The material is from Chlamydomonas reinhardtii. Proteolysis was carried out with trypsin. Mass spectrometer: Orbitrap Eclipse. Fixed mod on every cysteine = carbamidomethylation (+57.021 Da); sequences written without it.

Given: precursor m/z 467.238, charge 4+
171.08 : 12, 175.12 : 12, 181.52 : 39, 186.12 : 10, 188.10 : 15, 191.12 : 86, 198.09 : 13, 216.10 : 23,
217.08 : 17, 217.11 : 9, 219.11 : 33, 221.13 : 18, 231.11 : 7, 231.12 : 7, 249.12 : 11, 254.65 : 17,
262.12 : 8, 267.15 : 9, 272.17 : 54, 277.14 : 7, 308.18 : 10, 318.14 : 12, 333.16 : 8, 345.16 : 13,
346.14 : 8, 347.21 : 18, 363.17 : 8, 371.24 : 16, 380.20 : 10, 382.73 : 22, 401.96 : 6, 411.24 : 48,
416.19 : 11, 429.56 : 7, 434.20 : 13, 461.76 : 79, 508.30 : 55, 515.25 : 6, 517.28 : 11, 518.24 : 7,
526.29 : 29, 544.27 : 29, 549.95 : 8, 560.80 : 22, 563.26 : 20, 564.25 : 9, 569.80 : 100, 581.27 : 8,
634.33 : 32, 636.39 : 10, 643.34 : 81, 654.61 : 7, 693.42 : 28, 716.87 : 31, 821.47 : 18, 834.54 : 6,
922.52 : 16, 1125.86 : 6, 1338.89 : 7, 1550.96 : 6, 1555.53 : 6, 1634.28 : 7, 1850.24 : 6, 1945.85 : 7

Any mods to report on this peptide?
No, none to report.

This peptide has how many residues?
Number of residues: 17.

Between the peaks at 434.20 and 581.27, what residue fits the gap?
A difference of 147.07 is observed; it matches phenylalanine (F), residue mass 147.07.

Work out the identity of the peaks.
175.12: y1
186.12: y3^2+
188.10: int(NT-CO)
191.12: a2
198.09: int(NT-H2O)
216.10: int(NT)
217.08: int(SE)
219.11: b2
221.13: int(TF-CO)
231.11: int(TF-H2O)
249.12: int(TF)
254.65: y4^2+
262.12: int(FN)
272.17: y2
308.18: y9^3+
333.16: b3
345.16: int(FNT-H2O)
347.21: y6^2+
363.17: int(FNT)
371.24: y3
380.20: y11^3+
382.73: y7^2+
411.24: y8^2+
416.19: b4-H2O
434.20: b4
461.76: y9^2+
508.30: y4
517.28: y10-H2O^2+
526.29: y10^2+
549.95: y15^3+
560.80: y11-H2O^2+
563.26: b5-H2O
564.25: b5-NH3
569.80: y11^2+
581.27: b5
634.33: y12-H2O^2+
636.39: y5
643.34: y12^2+
693.42: y6
716.87: y13^2+
821.47: y8
922.52: y9

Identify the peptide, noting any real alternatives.
  AFNTFFSETGAGKHVPR [0.99]

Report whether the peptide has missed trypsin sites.
1: after K13.

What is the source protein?
Tubulin alpha-2 chain (TUBA2, P09205), residues 48 to 64 (not unique: other genes encoding it, 1).

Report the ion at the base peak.
m/z 569.80 represents y11^2+, namely the last 11 residues (SETGAGKHVPR), charge 2+.